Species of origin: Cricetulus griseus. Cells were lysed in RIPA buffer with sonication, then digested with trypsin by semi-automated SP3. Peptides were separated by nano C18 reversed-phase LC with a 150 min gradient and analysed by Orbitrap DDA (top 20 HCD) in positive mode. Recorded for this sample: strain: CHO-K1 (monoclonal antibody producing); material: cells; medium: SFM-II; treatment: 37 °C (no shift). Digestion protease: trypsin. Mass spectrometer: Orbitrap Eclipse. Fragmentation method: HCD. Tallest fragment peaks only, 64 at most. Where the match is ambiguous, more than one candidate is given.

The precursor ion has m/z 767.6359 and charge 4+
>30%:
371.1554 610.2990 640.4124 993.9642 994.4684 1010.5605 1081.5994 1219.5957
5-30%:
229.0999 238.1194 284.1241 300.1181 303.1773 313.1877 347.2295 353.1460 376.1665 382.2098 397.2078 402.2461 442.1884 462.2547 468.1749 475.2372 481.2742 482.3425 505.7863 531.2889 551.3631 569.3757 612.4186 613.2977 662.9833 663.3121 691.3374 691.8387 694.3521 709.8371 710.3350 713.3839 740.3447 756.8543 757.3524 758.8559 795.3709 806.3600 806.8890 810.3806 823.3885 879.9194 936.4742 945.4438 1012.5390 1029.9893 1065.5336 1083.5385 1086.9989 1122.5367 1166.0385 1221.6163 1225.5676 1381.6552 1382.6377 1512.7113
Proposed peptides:
  RVIISAPSADAPMFVMGVNQDKYDN(+0.98)SLK (prob. 0.98)
Error: -0.3 ppm
Share of listed intensity explained: 61%
Residues whose order the peaks leave open: R1-I4, S8-A9, F14-V15, G17-V18, N19-K22, Y23-D24, S26-K28
Fragment matches:
347.2295: y3 +SLK
462.2547: y4 +N(+0.98)
740.3447: y6 +YD
1225.5676: y10
613.2977: y10++
1381.6552: y12 +GV
691.3374: y12++
1512.7113: y13 +M
756.8543: y13++
879.9194: y15++ +FV
945.4438: y16++ +M
993.9642: y17++ +P
662.9833: y17+++
1086.9989: y19++ +DA
1166.0385: y21++ +SA
482.3425: b4
569.3757: b5 +S
640.4124: b6 +A
1010.5605: b10
505.7863: b10++
1081.5994: b11 +A
551.3631: b5-H2O
612.4186: a6
229.0999: PM internal
284.1241: DAP internal
371.1554: PSAD internal
376.1665: PMF internal
475.2372: PMFV internal
663.3121: y17+++ M+1
691.8387: y12++ M+1
757.3524: y13++ M+1
994.4684: y17++ M+1